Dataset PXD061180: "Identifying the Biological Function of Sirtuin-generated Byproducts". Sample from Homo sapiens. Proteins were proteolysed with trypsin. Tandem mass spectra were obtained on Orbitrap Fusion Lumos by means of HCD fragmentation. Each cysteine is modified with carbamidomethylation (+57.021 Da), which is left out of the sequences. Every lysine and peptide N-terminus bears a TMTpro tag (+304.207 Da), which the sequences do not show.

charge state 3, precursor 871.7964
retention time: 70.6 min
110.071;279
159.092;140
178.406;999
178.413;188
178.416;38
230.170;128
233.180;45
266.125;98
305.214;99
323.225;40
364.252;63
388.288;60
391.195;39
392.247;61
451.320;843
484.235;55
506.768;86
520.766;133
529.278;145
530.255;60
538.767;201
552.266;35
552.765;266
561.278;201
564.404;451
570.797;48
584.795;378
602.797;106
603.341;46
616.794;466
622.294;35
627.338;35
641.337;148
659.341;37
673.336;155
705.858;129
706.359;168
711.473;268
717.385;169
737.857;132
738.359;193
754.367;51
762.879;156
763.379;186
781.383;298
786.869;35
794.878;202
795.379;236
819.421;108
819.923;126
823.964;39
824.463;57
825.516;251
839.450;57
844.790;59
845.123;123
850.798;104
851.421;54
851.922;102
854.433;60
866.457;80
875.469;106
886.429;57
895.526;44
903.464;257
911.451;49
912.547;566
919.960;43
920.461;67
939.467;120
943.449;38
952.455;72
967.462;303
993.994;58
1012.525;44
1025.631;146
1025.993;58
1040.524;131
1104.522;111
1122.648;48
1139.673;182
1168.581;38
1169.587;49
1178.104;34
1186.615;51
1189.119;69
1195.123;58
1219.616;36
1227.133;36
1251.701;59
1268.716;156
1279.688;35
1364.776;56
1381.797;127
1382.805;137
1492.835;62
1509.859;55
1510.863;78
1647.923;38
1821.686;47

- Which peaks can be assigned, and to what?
  451.320 (y1); 912.547 (y5); 616.794 (b7++); 564.404 (y2); 967.462 (b5); 781.383 (b4); 110.071 (immonium H); 711.473 (y3); 552.765 (b6++); 903.464 (b5-CH4SO); 825.516 (y4); 795.379 (b10++ isotope); 794.878 (b10++); 738.359 (b9++ isotope); 763.379 (b4-H2O); 1139.673 (y7); 717.385 (b4-CH4SO); 1268.716 (y8); 673.336 (b8++); 1025.631 (y6); 159.092 (immonium W); 1382.805 (y9 isotope); 737.857 (b9++); 1040.524 (b6-CH4SO); 1381.797 (y9); 939.467 (a5); 1104.522 (b6); 851.922 (b11++ isotope); 305.214 (whole tag); 266.125 (int(HQ)); 1510.863 (y10 isotope); 364.252 (a1); 1492.835 (y10-NH3); 392.247 (b1); 1251.701 (y8-NH3); 886.429 (b12-NH3++); 824.463 (y11++ isotope); 1364.776 (y9-NH3); 1509.859 (y10); 851.421 (b11++); 1169.587 (b7-CH4SO isotope); 1122.648 (y7-NH3); 603.341 (b3-CH4SO); 895.526 (y5-NH3); 823.964 (y11++); 943.449 (b13-NH3++); 1168.581 (b7-CH4SO)

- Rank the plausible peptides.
  SM(ox)QNWHQLENLSNFIK - almost certain

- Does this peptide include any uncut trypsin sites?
  No.